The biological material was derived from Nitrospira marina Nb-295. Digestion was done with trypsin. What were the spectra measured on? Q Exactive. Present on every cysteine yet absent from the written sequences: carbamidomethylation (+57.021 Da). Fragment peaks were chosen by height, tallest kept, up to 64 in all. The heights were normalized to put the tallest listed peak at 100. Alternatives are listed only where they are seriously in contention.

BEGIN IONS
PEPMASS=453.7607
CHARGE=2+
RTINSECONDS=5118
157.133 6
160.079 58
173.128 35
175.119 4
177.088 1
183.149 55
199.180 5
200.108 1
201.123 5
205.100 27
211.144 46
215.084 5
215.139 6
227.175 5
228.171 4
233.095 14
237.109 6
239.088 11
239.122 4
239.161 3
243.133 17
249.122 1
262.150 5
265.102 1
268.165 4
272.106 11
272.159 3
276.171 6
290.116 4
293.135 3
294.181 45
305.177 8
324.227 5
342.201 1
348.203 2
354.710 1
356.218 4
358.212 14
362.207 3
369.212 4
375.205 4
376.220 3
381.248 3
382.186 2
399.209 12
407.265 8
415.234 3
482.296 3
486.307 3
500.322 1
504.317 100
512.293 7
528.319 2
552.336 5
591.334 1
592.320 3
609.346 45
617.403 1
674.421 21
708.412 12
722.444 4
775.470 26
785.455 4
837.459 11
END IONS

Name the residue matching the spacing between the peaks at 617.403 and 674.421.
The peaks are 57.018 apart, matching glycine (G) with residue mass 57.021.

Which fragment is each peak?
y2+ +FK 294.181 | y3+ +L 407.265 | y4+ +P 504.317 | y5+ +I 617.403 | y6+ +G 674.421 | y7+ +T 775.470 | b2+ +MT 233.095 | b3+ +G 290.116 | y2-H2O+ 276.171 | y4-H2O+ 486.307 | b2-H2O+ 215.084 | b3-H2O+ 272.106 | a2+ 205.100 | int. GIP 268.165 | int. TGI 272.159 | int. IPL 324.227 | int. PLF 358.212 | int. TGIP 369.212 | int. GIPL 381.248

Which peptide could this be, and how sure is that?
MTGIPLFK (0.99)

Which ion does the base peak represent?
Ion y4+ is the peak at m/z 504.317: the last 4 residues (PLFK), charge 1+.

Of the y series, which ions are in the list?
y2, y3, y4, y5, y6 and y7.

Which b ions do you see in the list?
b2 and b3.